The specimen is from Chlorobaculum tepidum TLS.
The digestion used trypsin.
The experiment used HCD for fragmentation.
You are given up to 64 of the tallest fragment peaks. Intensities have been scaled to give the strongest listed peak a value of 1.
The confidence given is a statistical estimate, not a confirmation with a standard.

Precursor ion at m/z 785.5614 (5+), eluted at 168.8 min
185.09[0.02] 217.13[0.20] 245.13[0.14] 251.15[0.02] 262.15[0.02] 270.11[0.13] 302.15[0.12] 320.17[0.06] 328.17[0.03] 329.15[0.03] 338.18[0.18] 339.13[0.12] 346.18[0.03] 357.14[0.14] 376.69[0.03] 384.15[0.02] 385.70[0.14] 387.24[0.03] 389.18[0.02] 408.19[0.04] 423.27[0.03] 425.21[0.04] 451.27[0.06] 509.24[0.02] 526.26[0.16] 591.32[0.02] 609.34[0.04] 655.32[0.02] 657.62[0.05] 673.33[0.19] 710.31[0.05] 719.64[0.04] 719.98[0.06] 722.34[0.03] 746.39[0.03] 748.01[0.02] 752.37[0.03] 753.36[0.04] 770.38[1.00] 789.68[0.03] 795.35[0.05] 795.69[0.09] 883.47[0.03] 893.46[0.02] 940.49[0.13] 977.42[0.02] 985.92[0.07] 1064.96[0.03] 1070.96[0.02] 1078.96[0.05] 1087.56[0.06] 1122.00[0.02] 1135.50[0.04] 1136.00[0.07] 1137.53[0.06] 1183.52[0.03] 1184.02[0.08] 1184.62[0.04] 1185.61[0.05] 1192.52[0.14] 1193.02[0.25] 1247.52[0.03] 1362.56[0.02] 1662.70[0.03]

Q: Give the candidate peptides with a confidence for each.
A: LSHISAHFEDGHTDDHGNWLNPGDSPFGIPFTYSR
Certainty: 99%

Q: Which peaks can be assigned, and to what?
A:
m/z 185.09: int(SP)
m/z 217.13: b4-18^2
m/z 245.13: int(PF)
m/z 251.15: int(HI)
m/z 262.15: y2
m/z 270.11: int(PGD)
m/z 302.15: int(PFG)
m/z 320.17: b3-18
m/z 328.17: y5-18^2
m/z 338.18: b3
m/z 346.18: int(PFT)
m/z 357.14: int(PGDS)
m/z 376.69: y6-18^2
m/z 384.15: int(NPGD)
m/z 385.70: y6^2
m/z 389.18: int(SPFG)
m/z 408.19: y3-17
m/z 423.27: a4
m/z 425.21: y3
m/z 451.27: b4
m/z 509.24: y4-17
m/z 526.26: y4
m/z 591.32: b6-18
m/z 609.34: b6
m/z 655.32: y5-18
m/z 657.62: b18^3
m/z 673.33: y5
m/z 719.64: b19^3
m/z 719.98: b19^3 iso1
m/z 746.39: b7
m/z 752.37: y6-18
m/z 753.36: y6-17
m/z 770.38: y6
m/z 795.35: b21^3
m/z 795.69: b21^3 iso1
m/z 883.47: y7
m/z 893.46: b8
m/z 940.49: y8
m/z 985.92: b18^2
m/z 1078.96: b19^2
m/z 1087.56: y9
m/z 1135.50: b20^2
m/z 1136.00: b20^2 iso1
m/z 1137.53: b10
m/z 1183.52: b21-18^2
m/z 1184.02: b21-17^2
m/z 1184.62: y10
m/z 1185.61: y10 iso1
m/z 1192.52: b21^2
m/z 1193.02: b21^2 iso1
m/z 1662.70: b15

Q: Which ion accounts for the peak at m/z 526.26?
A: m/z 526.26 corresponds to y4, i.e. the last 4 residues (TYSR), charge 1+.